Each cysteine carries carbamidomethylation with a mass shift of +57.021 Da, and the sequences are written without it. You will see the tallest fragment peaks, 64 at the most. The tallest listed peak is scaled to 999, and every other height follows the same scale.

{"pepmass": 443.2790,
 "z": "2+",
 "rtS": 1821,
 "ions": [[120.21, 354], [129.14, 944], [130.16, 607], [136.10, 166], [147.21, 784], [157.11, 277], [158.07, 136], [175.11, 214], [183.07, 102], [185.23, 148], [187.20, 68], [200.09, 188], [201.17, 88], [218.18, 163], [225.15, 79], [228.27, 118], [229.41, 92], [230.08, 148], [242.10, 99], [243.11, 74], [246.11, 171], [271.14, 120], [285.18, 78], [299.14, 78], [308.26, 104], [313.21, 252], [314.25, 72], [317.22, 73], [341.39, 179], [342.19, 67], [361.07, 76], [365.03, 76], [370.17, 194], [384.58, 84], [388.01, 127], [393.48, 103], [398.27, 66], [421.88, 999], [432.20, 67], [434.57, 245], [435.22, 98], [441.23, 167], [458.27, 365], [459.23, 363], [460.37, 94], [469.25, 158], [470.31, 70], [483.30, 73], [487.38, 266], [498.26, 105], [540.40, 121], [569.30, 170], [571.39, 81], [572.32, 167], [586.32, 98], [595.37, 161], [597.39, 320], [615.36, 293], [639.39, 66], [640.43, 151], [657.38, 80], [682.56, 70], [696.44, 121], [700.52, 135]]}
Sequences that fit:
  [+43.0058]-GGLKVAAVK (prob. 0.90)
Mods: carbamylation on the N-terminus
Molecular formula: C39H72N12O11
Monoisotopic mass: 884.5444 Da
Intensity explained: 29%
Cleavages seen: 7 of 8
Measured neutral mass: 884.543 Da
Matched peaks: 147.21 = y1; 246.11 = y2; 317.22 = y3; 487.38 = y5; 615.36 = y6; 308.26 = y6(2+); 393.48 = y8(2+); 271.14 = b3; 498.26 = b5; 569.30 = b6; 285.18 = b6(2+); 640.43 = b7; 129.14 = y1-H2O; 299.14 = y3-H2O

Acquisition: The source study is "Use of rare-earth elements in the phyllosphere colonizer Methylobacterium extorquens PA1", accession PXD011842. The material is from Methylorubrum extorquens PA1. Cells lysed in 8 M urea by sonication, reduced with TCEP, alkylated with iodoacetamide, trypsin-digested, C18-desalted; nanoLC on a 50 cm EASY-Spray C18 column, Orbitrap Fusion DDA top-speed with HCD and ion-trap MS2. Recorded for this sample: strain: PA1; material: bacterial cells. The digestion used trypsin. Tandem mass spectra were obtained on Orbitrap Fusion by means of HCD fragmentation. Fragment masses are of low resolution, good to about 0.5 m/z.